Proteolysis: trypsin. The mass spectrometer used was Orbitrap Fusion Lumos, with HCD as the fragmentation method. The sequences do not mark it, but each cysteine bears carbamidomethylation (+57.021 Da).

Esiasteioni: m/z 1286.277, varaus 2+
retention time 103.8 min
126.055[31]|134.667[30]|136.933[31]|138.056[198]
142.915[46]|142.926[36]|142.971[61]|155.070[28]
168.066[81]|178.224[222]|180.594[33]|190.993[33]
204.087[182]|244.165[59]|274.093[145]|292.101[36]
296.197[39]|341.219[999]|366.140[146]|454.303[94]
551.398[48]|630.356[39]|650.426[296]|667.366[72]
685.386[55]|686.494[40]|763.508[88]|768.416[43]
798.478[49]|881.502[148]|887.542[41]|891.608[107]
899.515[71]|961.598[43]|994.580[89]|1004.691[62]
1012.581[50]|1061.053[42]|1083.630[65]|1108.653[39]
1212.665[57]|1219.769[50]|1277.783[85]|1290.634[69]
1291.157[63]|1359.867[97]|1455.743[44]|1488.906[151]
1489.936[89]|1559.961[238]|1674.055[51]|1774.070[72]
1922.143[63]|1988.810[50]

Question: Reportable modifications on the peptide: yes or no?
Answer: No modification to report.

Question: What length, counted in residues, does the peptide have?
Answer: 23 amino acid residues.

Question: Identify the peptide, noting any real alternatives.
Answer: LSLLEELTLAENQLLKLPVLPPK
Confidence: 99%

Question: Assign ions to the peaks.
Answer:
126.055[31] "?"|134.667[30] "?"|136.933[31] "?"|138.056[198] "?"
142.915[46] "?"|142.926[36] "?"|142.971[61] "?"|155.070[28] "?"
168.066[81] "?"|178.224[222] "?"|180.594[33] "?"|190.993[33] "?"
204.087[182] "?"|244.165[59] "y2"|274.093[145] "?"|292.101[36] "?"
296.197[39] "b3-18"|341.219[999] "y3"|366.140[146] "?"|454.303[94] "y4"
551.398[48] "?"|630.356[39] "?"|650.426[296] "y6"|667.366[72] "b6-18"
685.386[55] "b6"|686.494[40] "?"|763.508[88] "y7"|768.416[43] "?"
798.478[49] "?"|881.502[148] "b8-18"|887.542[41] "y16^2+"|891.608[107] "y8"
899.515[71] "b8"|961.598[43] "?"|994.580[89] "b9-18"|1004.691[62] "y9"
1012.581[50] "b9"|1061.053[42] "?"|1083.630[65] "b10"|1108.653[39] "?"
1212.665[57] "b11"|1219.769[50] "?"|1277.783[85] "parent-17^2+"|1290.634[69] "?"
1291.157[63] "?"|1359.867[97] "y12"|1455.743[44] "?"|1488.906[151] "y13"
1489.936[89] "?"|1559.961[238] "y14"|1674.055[51] "?"|1774.070[72] "y16"
1922.143[63] "b17"|1988.810[50] "?"

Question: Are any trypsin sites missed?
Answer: No cut occurred after K16, so the count is 1.

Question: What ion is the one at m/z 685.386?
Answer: What appears at m/z 685.386 is b6, namely the first 6 residues (LSLLEE), charge 1+.